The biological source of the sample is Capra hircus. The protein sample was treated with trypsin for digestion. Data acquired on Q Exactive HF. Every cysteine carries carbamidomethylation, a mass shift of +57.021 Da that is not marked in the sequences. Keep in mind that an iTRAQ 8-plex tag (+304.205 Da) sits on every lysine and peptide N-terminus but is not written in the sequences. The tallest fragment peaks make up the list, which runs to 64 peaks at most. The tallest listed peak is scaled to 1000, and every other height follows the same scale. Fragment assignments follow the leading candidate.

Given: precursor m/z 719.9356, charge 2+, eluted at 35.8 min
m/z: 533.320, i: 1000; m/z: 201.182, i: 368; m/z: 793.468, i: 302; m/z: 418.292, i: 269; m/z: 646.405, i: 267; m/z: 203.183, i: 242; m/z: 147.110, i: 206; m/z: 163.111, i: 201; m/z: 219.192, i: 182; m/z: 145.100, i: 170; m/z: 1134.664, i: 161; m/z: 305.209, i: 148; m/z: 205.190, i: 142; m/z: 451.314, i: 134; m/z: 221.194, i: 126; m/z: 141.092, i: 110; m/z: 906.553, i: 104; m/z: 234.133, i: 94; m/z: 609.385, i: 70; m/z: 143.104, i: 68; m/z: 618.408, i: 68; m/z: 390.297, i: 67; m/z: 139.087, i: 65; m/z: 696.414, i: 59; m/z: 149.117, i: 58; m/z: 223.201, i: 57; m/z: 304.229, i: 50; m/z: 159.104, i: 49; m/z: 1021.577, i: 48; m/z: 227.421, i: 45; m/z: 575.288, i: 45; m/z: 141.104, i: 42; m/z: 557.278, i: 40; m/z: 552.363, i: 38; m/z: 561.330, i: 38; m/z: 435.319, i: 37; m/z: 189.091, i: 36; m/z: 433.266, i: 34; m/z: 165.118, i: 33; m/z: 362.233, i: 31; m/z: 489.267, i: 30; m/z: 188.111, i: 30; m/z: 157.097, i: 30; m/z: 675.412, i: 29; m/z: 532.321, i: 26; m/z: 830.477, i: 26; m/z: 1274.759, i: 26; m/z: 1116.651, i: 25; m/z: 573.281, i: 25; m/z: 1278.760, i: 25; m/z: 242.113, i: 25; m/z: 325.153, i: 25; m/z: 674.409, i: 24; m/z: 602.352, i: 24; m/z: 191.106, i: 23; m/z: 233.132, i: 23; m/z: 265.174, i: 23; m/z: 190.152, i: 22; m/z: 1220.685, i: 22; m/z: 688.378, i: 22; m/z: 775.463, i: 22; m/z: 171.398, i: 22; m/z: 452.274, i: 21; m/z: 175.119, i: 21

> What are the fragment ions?
m/z 451.314: y1 +K
m/z 552.363: y2 +T
m/z 609.385: y3 +G
m/z 696.414: y4 +S
m/z 793.468: y5 +P
m/z 906.553: y6 +L
m/z 1021.577: y7 +D
m/z 418.292: b1 +L
m/z 533.320: b2 +D
m/z 646.405: b3 +L
m/z 775.463: y5-18
m/z 390.297: a1
m/z 618.408: a3
m/z 242.113: PSG internal
m/z 305.209: whole tag

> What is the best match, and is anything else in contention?
1. LDLPSGTK [secure]

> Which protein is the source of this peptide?
NHL repeat-containing protein 2 (NHLRC2, A0A452DZH9), residues 620 to 627; the same sequence is also encoded elsewhere (other genes: 3).

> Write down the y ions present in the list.
y1, y2, y3, y4, y5, y6 and y7.

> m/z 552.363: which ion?
That's y2 at m/z 552.363, in other words the last 2 residues (TK), charge 1+.